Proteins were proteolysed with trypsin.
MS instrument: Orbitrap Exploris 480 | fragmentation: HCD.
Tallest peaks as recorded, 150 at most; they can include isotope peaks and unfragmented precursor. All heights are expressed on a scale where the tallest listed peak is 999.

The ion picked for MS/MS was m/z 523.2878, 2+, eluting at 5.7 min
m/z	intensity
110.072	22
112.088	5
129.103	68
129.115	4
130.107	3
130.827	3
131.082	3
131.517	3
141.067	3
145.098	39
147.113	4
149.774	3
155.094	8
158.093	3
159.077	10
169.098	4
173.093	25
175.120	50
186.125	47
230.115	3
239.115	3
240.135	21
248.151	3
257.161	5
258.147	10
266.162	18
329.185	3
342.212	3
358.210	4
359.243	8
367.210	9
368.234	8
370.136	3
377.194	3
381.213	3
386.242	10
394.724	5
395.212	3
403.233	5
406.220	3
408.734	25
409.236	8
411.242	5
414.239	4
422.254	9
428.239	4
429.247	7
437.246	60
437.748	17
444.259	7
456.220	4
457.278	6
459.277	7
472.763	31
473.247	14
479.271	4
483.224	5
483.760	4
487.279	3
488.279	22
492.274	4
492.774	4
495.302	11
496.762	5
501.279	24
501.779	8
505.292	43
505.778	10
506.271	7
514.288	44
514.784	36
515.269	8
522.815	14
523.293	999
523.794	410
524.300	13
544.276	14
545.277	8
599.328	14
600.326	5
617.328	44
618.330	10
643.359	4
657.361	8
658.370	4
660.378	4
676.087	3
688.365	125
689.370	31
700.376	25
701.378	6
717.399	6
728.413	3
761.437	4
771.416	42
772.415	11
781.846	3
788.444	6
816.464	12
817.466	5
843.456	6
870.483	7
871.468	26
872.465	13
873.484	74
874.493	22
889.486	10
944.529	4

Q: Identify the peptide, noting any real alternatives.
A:
1) TAGKAEELAR: very strong, 99%

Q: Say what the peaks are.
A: [(112.09, "Imm-R-17"), (129.12, "Imm-R"), (145.10, "a2"), (158.09, "y1-17"), (173.09, "b2"), (175.12, "y1"), (186.13, "int(GK)"), (230.12, "b3"), (257.16, "int(AGK)"), (342.21, "y3-17"), (358.21, "b4"), (359.24, "y3"), (408.73, "y7^2+"), (409.24, "y7^2+ iso1"), (411.24, "b5-18"), (428.24, "y8-18^2+"), (429.25, "b5"), (437.25, "y8^2+"), (437.75, "y8^2+ iso1"), (472.76, "y9^2+"), (514.29, "parent-18^2+"), (617.33, "y5"), (618.33, "y5 iso1"), (688.37, "y6"), (689.37, "y6 iso1"), (816.46, "y7"), (817.47, "y7 iso1"), (873.48, "y8"), (874.49, "y8 iso1"), (944.53, "y9")]
Probable co-eluting peptide: GTVATGRVER [z=2] - b2 159.08, b3 258.15, b4 329.19, y3 403.23, b7 643.36, y6 717.40, y7 788.44, b9 871.47